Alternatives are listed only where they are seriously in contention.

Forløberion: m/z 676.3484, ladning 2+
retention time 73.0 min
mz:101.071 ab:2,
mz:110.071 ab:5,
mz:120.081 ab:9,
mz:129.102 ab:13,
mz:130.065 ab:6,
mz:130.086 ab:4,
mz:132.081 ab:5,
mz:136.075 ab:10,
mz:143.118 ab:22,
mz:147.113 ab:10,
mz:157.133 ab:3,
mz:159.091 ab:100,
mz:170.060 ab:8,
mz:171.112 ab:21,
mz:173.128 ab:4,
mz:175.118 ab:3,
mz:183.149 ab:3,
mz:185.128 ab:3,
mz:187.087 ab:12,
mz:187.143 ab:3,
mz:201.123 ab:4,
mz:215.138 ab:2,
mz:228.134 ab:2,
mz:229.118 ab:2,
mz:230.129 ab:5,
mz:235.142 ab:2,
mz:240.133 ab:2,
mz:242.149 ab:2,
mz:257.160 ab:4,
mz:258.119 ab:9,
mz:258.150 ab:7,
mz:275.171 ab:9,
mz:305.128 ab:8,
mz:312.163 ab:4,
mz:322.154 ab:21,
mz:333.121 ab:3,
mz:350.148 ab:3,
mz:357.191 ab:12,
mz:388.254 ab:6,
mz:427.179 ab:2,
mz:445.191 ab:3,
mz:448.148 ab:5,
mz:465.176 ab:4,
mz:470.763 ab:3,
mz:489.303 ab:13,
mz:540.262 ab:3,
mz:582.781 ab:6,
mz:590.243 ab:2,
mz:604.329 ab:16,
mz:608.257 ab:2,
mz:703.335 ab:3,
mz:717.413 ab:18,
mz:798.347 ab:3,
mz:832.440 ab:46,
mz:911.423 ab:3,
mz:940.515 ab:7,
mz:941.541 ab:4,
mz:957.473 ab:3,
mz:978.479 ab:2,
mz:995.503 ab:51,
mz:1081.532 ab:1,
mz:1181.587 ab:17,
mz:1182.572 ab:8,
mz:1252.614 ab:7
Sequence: VAWYDIDTLQK
Confidence: 99%
Alternative assignments: none found
Modifications: none
Chemical formula: C63H94N14O19
Calculated monoisotopic mass: 1350.6820 Da
Intensity explained: 74%
Backbone bonds with an ion: 10 of 10
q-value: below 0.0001
Source protein: Glucosidase II subunit alpha (A0A7M6URH4)
Protein positions: 757-767
Species: Nasonia vitripennis
Neutral mass: 1350.682 Da
Order taken from the database: none
Matched peaks:
y1+	147.113
y2+	275.171
y3+	388.254
y4+	489.303
y5+	604.329
y6+	717.413
y7+	832.440
y8+	995.503
y9+	1181.587
y10+	1252.614
b2+	171.112
b3+	357.191
y1-H2O+	129.102
y1-NH3+	130.086
y2-H2O+	257.160
y8-NH3+	978.479
y9-NH3++	582.781
a2+	143.118
int(TL-CO)	187.143
int(DI-CO)	201.123
int(TL)	215.138
int(DI)	229.118
int(LQ)	242.149
int(WY-CO)	322.154
int(WY)	350.148
int(DIDT)	445.191
int(WYD)	465.176
imm(Q)	101.071
imm(Y)	136.075
imm(W)	159.091

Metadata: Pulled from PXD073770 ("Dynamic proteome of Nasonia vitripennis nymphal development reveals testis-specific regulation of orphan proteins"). This sample is of Nasonia vitripennis origin. Proteolytic enzyme: trypsin. The measurements were made on Q Exactive HF.